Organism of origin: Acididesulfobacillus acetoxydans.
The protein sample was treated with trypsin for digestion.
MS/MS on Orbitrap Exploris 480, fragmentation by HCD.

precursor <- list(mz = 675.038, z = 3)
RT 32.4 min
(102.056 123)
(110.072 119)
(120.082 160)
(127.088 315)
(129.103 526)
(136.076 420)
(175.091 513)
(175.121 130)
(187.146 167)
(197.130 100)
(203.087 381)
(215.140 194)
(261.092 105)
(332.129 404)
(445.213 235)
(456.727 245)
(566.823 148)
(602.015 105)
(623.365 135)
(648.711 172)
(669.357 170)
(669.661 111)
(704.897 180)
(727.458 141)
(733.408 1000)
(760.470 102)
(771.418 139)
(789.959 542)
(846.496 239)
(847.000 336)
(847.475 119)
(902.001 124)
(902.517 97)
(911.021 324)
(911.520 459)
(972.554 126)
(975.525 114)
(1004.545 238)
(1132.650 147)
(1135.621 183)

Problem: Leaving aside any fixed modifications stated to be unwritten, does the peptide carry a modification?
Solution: The answer is no.

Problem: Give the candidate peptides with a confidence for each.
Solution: AMELIGYLKEDSSKLVAR
ID confidence: 99%
Alternative assignments: -

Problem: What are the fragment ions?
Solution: 102.06 immonium E, 136.08 immonium Y, 175.09 a2, 175.12 y1, 203.09 b2, 261.09 int. ME, 332.13 b3, 445.21 b4, 566.82 y10++, 623.37 y11++, 669.36 prec-NH3+++, 704.90 y12++, 733.41 y13++, 760.47 y7, 789.96 y14++, 846.50 y15++, 847.00 y15++ isotope, 902.00 y16-H2O++, 902.52 y16-NH3++, 911.02 y16++, 911.52 y16++ isotope, 1004.55 y9, 1132.65 y10

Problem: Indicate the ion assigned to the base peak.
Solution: Ion: y13++. m/z: 733.408. Corresponds to the last 13 residues (GYLKEDSSKLVAR), charge 2+.

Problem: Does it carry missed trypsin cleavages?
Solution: 2 found, after K9 and K14.

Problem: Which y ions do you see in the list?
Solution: y1, y7, y9, y10, y11, y12, y13, y14, y15 and y16.